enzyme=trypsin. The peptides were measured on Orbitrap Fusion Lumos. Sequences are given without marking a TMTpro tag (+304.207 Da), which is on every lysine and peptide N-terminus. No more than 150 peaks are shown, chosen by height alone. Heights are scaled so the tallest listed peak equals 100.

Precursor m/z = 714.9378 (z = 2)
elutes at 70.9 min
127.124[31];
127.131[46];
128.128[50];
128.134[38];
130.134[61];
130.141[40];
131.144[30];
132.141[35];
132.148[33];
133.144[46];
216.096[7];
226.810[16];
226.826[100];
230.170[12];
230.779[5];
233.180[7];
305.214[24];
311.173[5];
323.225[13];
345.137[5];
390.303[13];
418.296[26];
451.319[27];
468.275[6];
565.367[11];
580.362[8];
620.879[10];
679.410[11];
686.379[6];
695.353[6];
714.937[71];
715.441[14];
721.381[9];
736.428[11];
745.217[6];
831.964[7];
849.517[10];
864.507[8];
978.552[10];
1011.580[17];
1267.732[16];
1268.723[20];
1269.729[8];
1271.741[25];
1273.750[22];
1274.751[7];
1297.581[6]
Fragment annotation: 451.32 is y1; 580.36 is y2; 864.51 is y5; 1011.58 is y6; 418.30 is b1; 565.37 is b2; 679.41 is b3; 736.43 is b4; 849.52 is b5; 978.55 is b6; 390.30 is a1; 714.94 is precursor²⁺; 305.21 is intact tag; 127.12 is reporter ion; 127.13 is reporter ion; 128.13 is reporter ion; 128.13 is reporter ion; 130.13 is reporter ion; 130.14 is reporter ion; 131.14 is reporter ion; 132.14 is reporter ion; 132.15 is reporter ion; 133.14 is reporter ion; 715.44 is precursor²⁺ M+1
Possible sequences: {"IFNGIQ[Deamidated]K": "99%"}
PTMs: deamidation on Q6
Molecular formula: C54[13C]14H111N11[15N]4O17
Mass error: -1.6 ppm
Matched intensity: 68%
Taxon: Bdellovibrio bacteriovorus